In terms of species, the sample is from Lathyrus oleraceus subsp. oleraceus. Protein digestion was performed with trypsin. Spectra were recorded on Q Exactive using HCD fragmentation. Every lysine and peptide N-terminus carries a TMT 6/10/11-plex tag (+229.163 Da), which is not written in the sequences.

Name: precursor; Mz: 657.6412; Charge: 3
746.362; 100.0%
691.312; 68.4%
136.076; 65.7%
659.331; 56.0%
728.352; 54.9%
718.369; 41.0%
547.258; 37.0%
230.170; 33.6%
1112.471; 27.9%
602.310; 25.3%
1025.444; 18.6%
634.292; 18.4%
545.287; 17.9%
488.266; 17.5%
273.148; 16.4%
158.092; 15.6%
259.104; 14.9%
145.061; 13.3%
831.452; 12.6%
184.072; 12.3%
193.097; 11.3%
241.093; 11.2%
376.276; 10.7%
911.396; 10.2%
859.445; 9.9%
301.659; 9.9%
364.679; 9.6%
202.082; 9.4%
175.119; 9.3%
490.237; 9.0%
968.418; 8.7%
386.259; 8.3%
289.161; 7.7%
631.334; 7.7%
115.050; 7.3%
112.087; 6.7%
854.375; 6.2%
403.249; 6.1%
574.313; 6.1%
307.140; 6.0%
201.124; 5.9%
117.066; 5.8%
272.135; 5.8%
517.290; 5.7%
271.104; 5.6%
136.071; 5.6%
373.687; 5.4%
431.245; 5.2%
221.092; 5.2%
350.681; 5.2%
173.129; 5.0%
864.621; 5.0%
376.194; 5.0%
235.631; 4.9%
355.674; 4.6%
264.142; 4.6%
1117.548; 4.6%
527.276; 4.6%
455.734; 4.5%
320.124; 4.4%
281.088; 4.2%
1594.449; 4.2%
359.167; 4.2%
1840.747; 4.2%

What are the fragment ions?
112.09 R-NH3 immonium | 115.05 GG internal | 117.07 GS-CO internal | 136.08 Y immonium | 145.06 GS internal | 158.09 y1-NH3 | 173.13 SI-CO internal | 175.12 y1 | 184.07 GSG-H2O internal | 193.10 GY-CO internal | 201.12 SI internal | 202.08 GSG internal | 221.09 GY internal | 230.17 whole tag | 259.10 GSGG internal | 272.14 y3-NH3 | 289.16 y3 | 359.17 y4-NH3 | 376.19 y4 | 403.25 a3 | 431.25 b3 | 488.27 b4 | 490.24 y6 | 517.29 a5 | 527.28 b5-H2O | 545.29 b5 | 547.26 y7 | 574.31 a6 | 602.31 b6 | 631.33 a7 | 634.29 y8 | 659.33 b7 | 691.31 y9 | 718.37 a8 | 728.35 b8-H2O | 746.36 b8 | 831.45 a9 | 854.38 y10 | 859.45 b9 | 911.40 y11 | 968.42 y12 | 1025.44 y13 | 1112.47 y14 | 1117.55 b13

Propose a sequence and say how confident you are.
{"GGSGGGGSISGGGYGSGGGSGGR": "firm, 99%"}

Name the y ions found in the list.
y1, y3, y4, y6, y7, y8, y9, y10, y11, y12, y13 and y14.

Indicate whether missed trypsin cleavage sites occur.
It has none.

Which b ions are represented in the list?
b3, b4, b5, b6, b7, b8, b9 and b13.

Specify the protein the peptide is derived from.
Keratin, type II cytoskeletal 2 epidermal (KRT2, P35908, Homo sapiens), residues 550 to 572.